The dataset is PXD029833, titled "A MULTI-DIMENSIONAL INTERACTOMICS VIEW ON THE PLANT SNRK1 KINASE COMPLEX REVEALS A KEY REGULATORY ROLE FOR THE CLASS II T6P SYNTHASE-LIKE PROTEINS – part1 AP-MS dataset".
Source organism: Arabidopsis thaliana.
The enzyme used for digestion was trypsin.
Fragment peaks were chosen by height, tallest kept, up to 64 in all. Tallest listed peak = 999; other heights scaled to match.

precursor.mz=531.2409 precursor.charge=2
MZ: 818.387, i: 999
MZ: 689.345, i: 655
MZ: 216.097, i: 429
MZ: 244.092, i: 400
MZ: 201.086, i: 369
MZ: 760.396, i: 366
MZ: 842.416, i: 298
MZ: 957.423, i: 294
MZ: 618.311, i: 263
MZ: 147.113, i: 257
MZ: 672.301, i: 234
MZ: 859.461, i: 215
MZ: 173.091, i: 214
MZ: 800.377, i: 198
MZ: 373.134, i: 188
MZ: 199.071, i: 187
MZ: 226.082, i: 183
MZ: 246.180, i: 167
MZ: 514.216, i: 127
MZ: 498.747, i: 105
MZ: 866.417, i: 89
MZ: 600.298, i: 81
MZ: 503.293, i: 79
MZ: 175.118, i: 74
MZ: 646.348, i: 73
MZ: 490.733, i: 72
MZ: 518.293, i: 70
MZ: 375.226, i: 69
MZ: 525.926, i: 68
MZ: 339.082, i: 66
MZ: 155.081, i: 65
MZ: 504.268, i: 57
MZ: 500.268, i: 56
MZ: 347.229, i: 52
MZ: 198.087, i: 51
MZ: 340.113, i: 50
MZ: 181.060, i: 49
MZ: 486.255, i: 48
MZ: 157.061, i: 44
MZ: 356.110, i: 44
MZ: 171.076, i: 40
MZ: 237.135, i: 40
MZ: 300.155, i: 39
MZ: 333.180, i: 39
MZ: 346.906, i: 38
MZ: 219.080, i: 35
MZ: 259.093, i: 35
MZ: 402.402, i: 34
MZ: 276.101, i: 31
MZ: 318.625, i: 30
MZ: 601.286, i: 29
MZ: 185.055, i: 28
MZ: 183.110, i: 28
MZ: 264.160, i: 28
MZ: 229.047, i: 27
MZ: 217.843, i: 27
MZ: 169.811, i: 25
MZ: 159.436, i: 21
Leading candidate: NEEANEEVK
Match probability: 99%
PTMs: none; Mass error: -0.0 ppm; Share of listed intensity explained: 59%; Cleavages seen: 7 of 8; Protein match: Uncharacterized protein (AXX17_At4g03010, A0A178V0R0); Residues: 479-487; Species: Arabidopsis thaliana; Observed mass: 1060.467 Da; Residues whose order the peaks leave open: N1-E2
Marked peaks:
MZ: 818.387, i: 999, ion: y7
MZ: 689.345, i: 655, ion: y6
MZ: 216.097, i: 429, ion: a2
MZ: 244.092, i: 400, ion: b2
MZ: 201.086, i: 369, ion: int. EA
MZ: 760.396, i: 366, ion: ?
MZ: 842.416, i: 298, ion: ?
MZ: 957.423, i: 294, ion: ?
MZ: 618.311, i: 263, ion: y5
MZ: 147.113, i: 257, ion: y1
MZ: 672.301, i: 234, ion: ?
MZ: 859.461, i: 215, ion: ?
MZ: 173.091, i: 214, ion: int. EA-CO
MZ: 800.377, i: 198, ion: y7-H2O
MZ: 373.134, i: 188, ion: b3
MZ: 199.071, i: 187, ion: ?
MZ: 226.082, i: 183, ion: b2-H2O
MZ: 246.180, i: 167, ion: y2
MZ: 514.216, i: 127, ion: ?
MZ: 498.747, i: 105, ion: ?
MZ: 866.417, i: 89, ion: ?
MZ: 600.298, i: 81, ion: y5-H2O
MZ: 503.293, i: 79, ion: ?
MZ: 175.118, i: 74, ion: ?
MZ: 646.348, i: 73, ion: ?
MZ: 490.733, i: 72, ion: ?
MZ: 518.293, i: 70, ion: ?
MZ: 375.226, i: 69, ion: y3
MZ: 525.926, i: 68, ion: ?
MZ: 339.082, i: 66, ion: ?
MZ: 155.081, i: 65, ion: ?
MZ: 504.268, i: 57, ion: y4
MZ: 500.268, i: 56, ion: ?
MZ: 347.229, i: 52, ion: ?
MZ: 198.087, i: 51, ion: ?
MZ: 340.113, i: 50, ion: ?
MZ: 181.060, i: 49, ion: ?
MZ: 486.255, i: 48, ion: y4-H2O
MZ: 157.061, i: 44, ion: ?
MZ: 356.110, i: 44, ion: b3-NH3
MZ: 171.076, i: 40, ion: ?
MZ: 237.135, i: 40, ion: ?
MZ: 300.155, i: 39, ion: ?
MZ: 333.180, i: 39, ion: ?
MZ: 346.906, i: 38, ion: ?
MZ: 219.080, i: 35, ion: ?
MZ: 259.093, i: 35, ion: int. EE
MZ: 402.402, i: 34, ion: ?
MZ: 276.101, i: 31, ion: ?
MZ: 318.625, i: 30, ion: ?
MZ: 601.286, i: 29, ion: y5-NH3
MZ: 185.055, i: 28, ion: ?
MZ: 183.110, i: 28, ion: ?
MZ: 264.160, i: 28, ion: ?
MZ: 229.047, i: 27, ion: ?
MZ: 217.843, i: 27, ion: ?
MZ: 169.811, i: 25, ion: ?
MZ: 159.436, i: 21, ion: ?